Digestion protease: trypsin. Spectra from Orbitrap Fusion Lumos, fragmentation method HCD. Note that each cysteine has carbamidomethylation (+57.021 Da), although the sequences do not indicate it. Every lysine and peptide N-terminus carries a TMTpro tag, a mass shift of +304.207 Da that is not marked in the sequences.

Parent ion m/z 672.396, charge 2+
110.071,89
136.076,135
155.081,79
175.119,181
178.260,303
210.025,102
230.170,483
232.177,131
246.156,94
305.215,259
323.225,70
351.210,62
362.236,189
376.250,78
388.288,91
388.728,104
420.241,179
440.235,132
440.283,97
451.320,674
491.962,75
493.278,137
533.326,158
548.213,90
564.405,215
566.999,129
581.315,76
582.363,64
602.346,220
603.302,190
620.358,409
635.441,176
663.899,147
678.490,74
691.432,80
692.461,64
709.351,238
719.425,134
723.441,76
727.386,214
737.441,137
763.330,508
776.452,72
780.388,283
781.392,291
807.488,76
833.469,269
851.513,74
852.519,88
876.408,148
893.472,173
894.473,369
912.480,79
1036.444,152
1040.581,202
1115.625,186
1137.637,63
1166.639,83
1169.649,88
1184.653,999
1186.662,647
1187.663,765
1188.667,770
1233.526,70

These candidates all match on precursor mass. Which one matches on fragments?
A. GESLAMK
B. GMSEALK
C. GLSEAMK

Candidate B, GMSEALK. b and y ions matched in the spectrum: 4 for A, 9 for B and 4 for C.

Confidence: 99%
Fragment assignments:
mz,ion
305.215,tag ion
362.236,b1
451.320,y1
493.278,b2
564.405,y2
635.441,y3
709.351,b4
780.388,b5
851.513,y5
893.472,b6